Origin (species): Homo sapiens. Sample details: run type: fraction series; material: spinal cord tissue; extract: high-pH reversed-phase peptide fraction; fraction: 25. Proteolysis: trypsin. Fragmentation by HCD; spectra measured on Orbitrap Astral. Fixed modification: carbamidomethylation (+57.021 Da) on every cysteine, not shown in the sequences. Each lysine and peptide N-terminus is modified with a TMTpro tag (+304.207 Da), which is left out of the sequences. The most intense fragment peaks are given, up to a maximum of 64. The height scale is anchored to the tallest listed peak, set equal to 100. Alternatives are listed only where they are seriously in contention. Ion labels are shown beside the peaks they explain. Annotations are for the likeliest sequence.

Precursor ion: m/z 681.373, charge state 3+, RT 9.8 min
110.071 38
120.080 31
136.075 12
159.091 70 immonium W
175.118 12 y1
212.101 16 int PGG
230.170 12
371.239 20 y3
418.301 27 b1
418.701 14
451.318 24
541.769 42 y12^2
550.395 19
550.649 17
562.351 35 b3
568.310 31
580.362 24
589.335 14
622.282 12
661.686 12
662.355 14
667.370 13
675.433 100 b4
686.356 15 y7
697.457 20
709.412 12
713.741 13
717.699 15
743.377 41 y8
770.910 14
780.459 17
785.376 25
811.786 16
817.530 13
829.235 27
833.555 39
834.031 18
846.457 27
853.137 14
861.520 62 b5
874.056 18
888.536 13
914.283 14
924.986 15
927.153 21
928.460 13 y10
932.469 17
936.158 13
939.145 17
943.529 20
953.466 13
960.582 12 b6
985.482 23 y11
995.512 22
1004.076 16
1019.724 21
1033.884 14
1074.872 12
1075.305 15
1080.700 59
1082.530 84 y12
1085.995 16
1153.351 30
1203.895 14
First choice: LGSLWVPGGQGGSGNPVR
Certainty: firm
PTMs: only the fixed ones | Monoisotopic mass: 2041.1030 Da | Explained intensity: 38% | Backbone bonds with an ion: 11 of 17 | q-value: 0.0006 | Protein's organism: Homo sapiens | Neutral mass: 2041.097 Da | Order taken from the database: G2-S3, G9-Q10, G12-N15, P16-V17